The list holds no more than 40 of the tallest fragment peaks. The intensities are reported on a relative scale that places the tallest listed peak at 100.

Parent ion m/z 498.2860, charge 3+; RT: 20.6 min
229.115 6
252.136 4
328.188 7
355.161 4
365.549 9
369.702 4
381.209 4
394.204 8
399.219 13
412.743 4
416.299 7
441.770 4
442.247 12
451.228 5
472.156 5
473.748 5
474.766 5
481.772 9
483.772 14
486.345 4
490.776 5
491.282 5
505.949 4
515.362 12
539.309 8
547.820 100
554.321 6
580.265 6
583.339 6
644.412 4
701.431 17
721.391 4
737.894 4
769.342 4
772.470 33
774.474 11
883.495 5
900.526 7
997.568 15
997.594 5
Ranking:
* VEVAPPQAGEVRLK, 99%
Modified residues: none
Formula: C66H113N19O20
Theoretical neutral mass: 1491.8409 Da
Explained intensity: 69%
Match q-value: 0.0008
Precursor neutral mass: 1491.836 Da
Specificity: one end was not made by the enzyme
Fragment matches: b_2 (229.115), b_3 (328.188), b_4-H2O (381.209), b_4 (399.219), y_3 (416.299), y_8-NH3^2+ (442.247), internal PPQAG (451.228), y_9-NH3^2+ (490.776), y_4 (515.362), y_10-NH3^2+ (539.309), y_10^2+ (547.820), y_11^2+ (583.339), y_5 (644.412), y_6 (701.431), b_7 (721.391), y_7 (772.470), y_8-NH3 (883.495), y_8 (900.526), y_9 (997.568)

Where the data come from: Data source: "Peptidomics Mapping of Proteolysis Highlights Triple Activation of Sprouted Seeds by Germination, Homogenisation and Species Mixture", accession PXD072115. The instrument was timsTOF Pro.